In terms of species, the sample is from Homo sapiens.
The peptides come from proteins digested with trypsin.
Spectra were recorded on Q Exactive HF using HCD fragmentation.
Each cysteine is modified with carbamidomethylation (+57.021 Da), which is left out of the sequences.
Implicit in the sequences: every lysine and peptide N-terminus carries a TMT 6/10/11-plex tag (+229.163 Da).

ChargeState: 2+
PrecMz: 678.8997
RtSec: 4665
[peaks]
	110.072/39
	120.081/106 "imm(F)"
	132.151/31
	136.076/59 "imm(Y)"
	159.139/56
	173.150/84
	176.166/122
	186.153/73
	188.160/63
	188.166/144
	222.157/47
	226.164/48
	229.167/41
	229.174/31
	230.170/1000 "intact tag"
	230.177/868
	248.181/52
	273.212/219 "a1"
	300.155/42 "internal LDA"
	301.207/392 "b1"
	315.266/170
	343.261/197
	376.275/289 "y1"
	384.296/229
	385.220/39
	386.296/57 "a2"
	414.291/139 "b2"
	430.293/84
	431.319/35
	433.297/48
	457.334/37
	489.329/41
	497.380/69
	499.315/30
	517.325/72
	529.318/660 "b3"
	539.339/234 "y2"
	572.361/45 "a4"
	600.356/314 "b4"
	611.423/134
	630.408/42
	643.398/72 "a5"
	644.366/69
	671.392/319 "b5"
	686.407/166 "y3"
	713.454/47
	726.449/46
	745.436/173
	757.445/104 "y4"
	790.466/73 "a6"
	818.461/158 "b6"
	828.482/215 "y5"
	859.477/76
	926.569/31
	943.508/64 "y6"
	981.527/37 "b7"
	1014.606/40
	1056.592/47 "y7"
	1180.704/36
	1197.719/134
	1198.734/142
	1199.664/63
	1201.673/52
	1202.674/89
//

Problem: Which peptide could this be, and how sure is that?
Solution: ALDAAFYK
How sure: very strong, 99%
Lower-ranked matches: none in contention

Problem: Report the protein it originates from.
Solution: RNA-binding protein RO60 (RO60, P10155), residues 352 to 359.